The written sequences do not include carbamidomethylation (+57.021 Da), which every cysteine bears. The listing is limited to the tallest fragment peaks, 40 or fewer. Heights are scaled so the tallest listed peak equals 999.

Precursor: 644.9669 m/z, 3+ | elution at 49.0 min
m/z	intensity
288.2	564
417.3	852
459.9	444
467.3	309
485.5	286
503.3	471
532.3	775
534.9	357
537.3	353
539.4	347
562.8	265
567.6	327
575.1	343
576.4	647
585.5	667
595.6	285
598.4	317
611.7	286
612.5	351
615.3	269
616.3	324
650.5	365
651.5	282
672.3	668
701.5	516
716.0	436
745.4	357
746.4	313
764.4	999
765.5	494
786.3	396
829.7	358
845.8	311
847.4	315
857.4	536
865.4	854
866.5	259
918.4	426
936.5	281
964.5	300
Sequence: EKQVMM(ox)FSATMTDELR
Probability correct: 0.55
Competing matches: EKQVM(ox)MFSATMTDELR, probability 0.45
Localization is not certain.
Measured neutral mass: 1931.879 Da
Fragment assignments, taking the likeliest candidate:
288.2: y2
417.3: y3
532.3: y4
534.9: b9^2
585.5: b10^2
615.3: y5-H2O
616.3: b5
701.5: b12^2
764.4: y6
765.5: y6 iso1
865.4: y7
866.5: y7 iso1
936.5: y8

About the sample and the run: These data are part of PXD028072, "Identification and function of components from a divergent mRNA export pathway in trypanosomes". The sample is from Trypanosoma cruzi Dm28c. The sample: strain: Dm28c; treatment: pull-down bait TcSub2. enzyme=trypsin. Data were collected on LTQ Orbitrap XL ETD. Fragments were measured at unit resolution, so match them within 0.5 m/z.